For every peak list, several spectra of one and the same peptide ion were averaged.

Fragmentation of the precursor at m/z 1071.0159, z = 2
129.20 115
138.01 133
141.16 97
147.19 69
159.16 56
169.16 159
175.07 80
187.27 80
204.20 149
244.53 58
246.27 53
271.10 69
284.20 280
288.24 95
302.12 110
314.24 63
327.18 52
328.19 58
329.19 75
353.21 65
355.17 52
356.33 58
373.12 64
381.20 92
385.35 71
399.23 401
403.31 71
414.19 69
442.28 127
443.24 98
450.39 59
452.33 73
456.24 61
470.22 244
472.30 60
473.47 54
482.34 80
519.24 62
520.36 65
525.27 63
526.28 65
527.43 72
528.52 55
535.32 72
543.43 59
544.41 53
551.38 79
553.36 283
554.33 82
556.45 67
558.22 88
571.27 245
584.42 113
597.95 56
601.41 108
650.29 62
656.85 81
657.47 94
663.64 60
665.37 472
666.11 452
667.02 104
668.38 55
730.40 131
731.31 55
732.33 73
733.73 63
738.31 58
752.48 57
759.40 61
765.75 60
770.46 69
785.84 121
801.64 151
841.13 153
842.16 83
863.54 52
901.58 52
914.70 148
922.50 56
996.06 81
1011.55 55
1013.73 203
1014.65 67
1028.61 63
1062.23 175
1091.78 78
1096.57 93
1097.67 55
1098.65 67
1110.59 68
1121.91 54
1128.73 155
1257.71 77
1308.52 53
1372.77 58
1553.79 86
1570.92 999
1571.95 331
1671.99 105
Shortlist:
* PADDATPTDEDVLAEQNLVK [firm]
Modifications: none
Chemical formula: C90H145N23O37
Calculated mass: 2140.0172 Da
Explained intensity: 50%
Bonds covered: 16 of 19
Residues whose order the peaks leave open: P1-A2, Q16-L18
Assignments: [(129.20, "y1-H2O"), (141.16, "a2"), (147.19, "y1"), (169.16, "b2"), (246.27, "y2"), (284.20, "b3"), (381.20, "b4-H2O"), (399.23, "b4"), (442.28, "a5"), (452.33, "b5-H2O"), (470.22, "b5"), (543.43, "a6"), (553.36, "b6-H2O"), (554.33, "b6-H2O iso1"), (571.27, "b6"), (584.42, "y5-NH3"), (601.41, "y5"), (650.29, "b7-H2O"), (668.38, "b7"), (730.40, "y6"), (731.31, "y6 iso1"), (785.84, "y14++"), (801.64, "y7"), (914.70, "y8"), (1013.73, "y9"), (1014.65, "y9 iso1"), (1062.23, "p-H2O++"), (1128.73, "y10"), (1257.71, "y11"), (1372.77, "y12"), (1553.79, "y14-NH3"), (1570.92, "y14"), (1571.95, "y14 iso1"), (1671.99, "y15")]

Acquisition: Sample organism: Zea mays. The method of fragmentation was HCD. Fragments were measured at unit resolution, so match them within 0.5 m/z.